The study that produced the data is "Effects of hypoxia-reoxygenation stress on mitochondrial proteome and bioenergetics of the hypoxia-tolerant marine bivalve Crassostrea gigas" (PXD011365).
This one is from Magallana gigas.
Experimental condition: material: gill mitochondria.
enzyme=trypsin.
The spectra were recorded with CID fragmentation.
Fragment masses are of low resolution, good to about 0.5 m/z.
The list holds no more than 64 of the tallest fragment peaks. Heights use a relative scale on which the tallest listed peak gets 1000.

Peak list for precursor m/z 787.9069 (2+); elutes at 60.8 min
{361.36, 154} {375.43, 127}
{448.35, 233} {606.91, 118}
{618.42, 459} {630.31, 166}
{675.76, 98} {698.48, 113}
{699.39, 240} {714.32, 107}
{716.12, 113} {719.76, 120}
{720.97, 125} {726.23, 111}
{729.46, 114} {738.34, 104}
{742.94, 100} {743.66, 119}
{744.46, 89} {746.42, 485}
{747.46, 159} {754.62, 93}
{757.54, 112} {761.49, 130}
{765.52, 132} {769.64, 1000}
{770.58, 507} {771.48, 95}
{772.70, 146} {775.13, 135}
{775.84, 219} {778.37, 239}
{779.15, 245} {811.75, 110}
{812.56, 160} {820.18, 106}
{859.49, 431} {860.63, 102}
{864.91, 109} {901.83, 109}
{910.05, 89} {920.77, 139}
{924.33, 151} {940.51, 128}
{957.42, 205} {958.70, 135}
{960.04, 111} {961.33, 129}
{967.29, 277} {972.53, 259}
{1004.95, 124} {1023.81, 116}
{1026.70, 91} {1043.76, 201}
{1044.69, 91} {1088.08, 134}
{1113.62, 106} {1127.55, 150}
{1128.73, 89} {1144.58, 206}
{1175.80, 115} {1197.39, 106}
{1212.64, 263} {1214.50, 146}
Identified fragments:
ion	m/z
y3 +GER	361.36
y4 +S	448.35
y6 +GL	618.42
y7 +Q	746.42
y8 +I	859.49
y9 +L	972.53
y10 +A	1043.76
y11 +T	1144.58
b9	957.42
b11 +GL	1127.55
b12 +S	1214.50
b7-NH3	699.39
b9-NH3	940.51
parent-H2O^2	779.15
y7 iso1	747.46
y8 iso1	860.63
y10 iso1	1044.69
b11 iso1	1128.73
Putative IDs:
* MNNATALIQGLSGER - high
Formula: C64H111N21O23S
Theoretical neutral mass: 1573.7882 Da
Error: +7.0 ppm
Explained intensity: 36%
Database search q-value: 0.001
Observed mass: 1573.799 Da
Order taken from the database: M1-A4, G10-L11, G13-R15